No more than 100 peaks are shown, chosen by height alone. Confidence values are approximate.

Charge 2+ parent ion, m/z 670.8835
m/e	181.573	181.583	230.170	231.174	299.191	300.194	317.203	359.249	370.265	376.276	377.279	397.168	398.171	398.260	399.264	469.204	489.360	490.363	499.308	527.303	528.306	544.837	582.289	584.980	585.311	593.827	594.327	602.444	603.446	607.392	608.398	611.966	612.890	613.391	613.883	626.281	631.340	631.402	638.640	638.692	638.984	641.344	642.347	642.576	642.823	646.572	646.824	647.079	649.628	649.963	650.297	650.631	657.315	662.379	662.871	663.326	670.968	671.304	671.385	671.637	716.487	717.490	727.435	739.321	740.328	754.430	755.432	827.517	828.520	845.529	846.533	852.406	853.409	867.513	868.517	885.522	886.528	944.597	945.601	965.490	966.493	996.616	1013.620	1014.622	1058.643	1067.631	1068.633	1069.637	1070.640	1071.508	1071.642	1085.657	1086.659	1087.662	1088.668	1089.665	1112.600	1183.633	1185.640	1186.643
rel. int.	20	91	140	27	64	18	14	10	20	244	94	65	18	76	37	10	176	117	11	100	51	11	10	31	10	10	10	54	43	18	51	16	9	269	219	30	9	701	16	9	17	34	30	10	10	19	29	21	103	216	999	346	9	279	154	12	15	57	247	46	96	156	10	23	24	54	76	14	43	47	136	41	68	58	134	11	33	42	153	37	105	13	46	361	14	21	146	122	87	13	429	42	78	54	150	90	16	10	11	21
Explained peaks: y1 = 376.276; y2 = 489.360; y3 = 602.444; y4 = 716.487; y5 = 845.529; y6 = 944.597; b1 = 397.168; b4 = 739.321; b5 = 852.406; b6 = 965.490; y1-NH3 = 359.249; y5-H2O = 827.517; b2-H3PO4 = 398.260; b3-H3PO4 = 527.303; b4-H3PO4 = 641.344; b5-H3PO4 = 754.430; b6-H3PO4 = 867.513; tag ion = 230.170; tag ion M+1 = 231.174; y1 M+1 = 377.279; b1 M+1 = 398.171; b2-H3PO4 M+1 = 399.264; y2 M+1 = 490.363; b3-H3PO4 M+1 = 528.306; y3 M+1 = 603.446
Putative IDs:
1. [TMT6plex]-S[Phospho]VENLIK[TMT6plex] - 50%
2. [TMT6plex]-S[Phospho]VENIIK[TMT6plex] - 50%
The sequence fits with Ile and with Leu.
Measured neutral mass: 1339.752 Da

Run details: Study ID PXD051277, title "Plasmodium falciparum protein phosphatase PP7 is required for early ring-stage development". organism=Plasmodium falciparum 3D7. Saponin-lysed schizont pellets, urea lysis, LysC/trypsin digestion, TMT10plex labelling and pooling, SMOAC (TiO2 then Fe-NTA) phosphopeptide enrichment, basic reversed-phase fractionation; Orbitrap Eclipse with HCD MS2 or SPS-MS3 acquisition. Experimental condition: strain: 3D7 DiCre PP7-HA:loxP; material: schizonts (saponin-lysed parasite pellet); medium: RPMI 1640 with Albumax II in human erythrocytes; extract: SMOAC phosphopeptide enrichment, basic reversed-phase fractionation; tmt channels: vehicle (DMSO) vs rapamycin-induced PP7 disruption, 5 each; fraction: fraction 4. Proteolysis: trypsin. The measurements used Orbitrap Eclipse as the mass spectrometer and CID for fragmentation.